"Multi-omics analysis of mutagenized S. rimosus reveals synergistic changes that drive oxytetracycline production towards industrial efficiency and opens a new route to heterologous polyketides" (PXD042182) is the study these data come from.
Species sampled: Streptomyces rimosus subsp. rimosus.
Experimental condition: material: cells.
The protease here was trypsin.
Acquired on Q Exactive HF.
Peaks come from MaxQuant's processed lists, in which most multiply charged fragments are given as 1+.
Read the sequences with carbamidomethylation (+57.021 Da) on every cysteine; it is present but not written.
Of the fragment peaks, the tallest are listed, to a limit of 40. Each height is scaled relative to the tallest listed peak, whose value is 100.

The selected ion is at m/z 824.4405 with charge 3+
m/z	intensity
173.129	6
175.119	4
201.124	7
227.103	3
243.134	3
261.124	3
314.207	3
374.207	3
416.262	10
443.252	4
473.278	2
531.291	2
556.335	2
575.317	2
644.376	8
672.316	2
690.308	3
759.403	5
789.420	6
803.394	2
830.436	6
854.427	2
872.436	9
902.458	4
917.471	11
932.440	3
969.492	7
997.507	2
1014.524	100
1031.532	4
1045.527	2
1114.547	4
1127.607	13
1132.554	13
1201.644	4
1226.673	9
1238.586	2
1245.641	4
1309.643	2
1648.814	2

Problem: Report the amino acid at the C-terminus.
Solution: Arginine (R)

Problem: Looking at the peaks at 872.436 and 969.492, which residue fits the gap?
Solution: Measured gap 97.056 versus residue mass 97.053: a match to proline (P).

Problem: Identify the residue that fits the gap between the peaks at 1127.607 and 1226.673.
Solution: With a residue mass of 99.068, valine (V) matches the gap of 99.066.

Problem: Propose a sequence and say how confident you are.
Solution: TVLELGGSDPYIVLPSADLDAAVR
Est. probability: 0.99
Other contenders: none found

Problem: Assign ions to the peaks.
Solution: a2+ (173.13), y1+ (175.12), b2+ (201.12), int LE (243.13), int PY (261.12), b3+ (314.21), int PYI (374.21), y4+ (416.26), b4+ (443.25), int PYIV (473.28), y5+ (531.29), b5+ (556.34), y6+ (644.38), y7+ (759.40), y8+ (830.44), b9-H2O+ (854.43), b9+ (872.44), y9+ (917.47), b10+ (969.49), y10-NH3+ (997.51), y10+ (1014.52), b11-H2O+ (1114.55), y11+ (1127.61), b11+ (1132.55), y12+ (1226.67), b12+ (1245.64)

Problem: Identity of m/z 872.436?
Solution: The peak at m/z 872.436 belongs to b9+, i.e. the first 9 residues (TVLELGGSD), charge 1+.

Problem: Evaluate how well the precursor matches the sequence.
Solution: The computed m/z is 824.4391; the error is therefore +1.7 ppm.